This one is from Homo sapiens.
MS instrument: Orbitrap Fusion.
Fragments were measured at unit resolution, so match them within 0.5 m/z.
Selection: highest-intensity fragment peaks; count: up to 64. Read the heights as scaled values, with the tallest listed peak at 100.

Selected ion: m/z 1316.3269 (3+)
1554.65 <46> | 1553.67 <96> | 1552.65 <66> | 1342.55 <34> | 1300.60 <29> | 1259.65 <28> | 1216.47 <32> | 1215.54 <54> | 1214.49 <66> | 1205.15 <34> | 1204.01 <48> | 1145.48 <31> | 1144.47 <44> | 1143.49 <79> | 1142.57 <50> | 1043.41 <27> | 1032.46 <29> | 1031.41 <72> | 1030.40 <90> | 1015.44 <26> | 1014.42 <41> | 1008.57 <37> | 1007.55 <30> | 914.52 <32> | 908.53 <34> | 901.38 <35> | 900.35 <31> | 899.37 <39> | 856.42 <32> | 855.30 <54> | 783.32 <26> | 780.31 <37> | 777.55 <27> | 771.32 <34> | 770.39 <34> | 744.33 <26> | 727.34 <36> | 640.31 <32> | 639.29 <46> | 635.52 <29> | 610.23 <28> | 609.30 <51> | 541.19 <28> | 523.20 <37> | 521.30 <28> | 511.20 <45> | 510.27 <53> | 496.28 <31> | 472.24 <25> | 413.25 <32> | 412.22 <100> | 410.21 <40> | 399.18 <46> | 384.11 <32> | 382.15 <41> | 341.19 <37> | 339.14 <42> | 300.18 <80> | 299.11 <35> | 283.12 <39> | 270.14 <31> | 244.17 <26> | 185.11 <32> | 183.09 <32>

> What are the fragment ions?
y2 +DK[+8.0142] 270.14 | y3 +A 341.19 | y4 +A 412.22 | y5 +V 511.20 | y7 +GA 639.29 | y8 +M 770.39 | y9 +E 899.37 | y10 +M 1030.40 | y11 +I 1143.49 | y12 +A 1214.49 | y13 +Q 1342.55 | y15 +PL 1552.65 | y23^2+ 1204.01 | b2 +AI 185.11 | b3 +D 300.18 | b4 +V 399.18 | b5 +P 496.28 | b8 +GQV 780.31 | b9 +Q 908.53 | b10 +V 1007.55 | y4 13C 413.25 | y10 13C 1031.41 | y11 13C 1144.47 | y12 13C 1215.54

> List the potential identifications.
AIDVPGQVQVYELQPSNLEADQPLQAIMEMGAVAADK[+8.0142], 0.99

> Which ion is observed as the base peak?
Peak m/z 412.22 -> y4: the last 4 residues (AADK), charge 1+.

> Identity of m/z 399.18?
mz=399.18; ion=b4; description=the first 4 residues (AIDV), charge 1+

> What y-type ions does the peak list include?
y2, y3, y4, y5, y7, y8, y9, y10, y11, y12, y13, y15 and y23.

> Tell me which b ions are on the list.
b2, b3, b4, b5, b8, b9 and b10.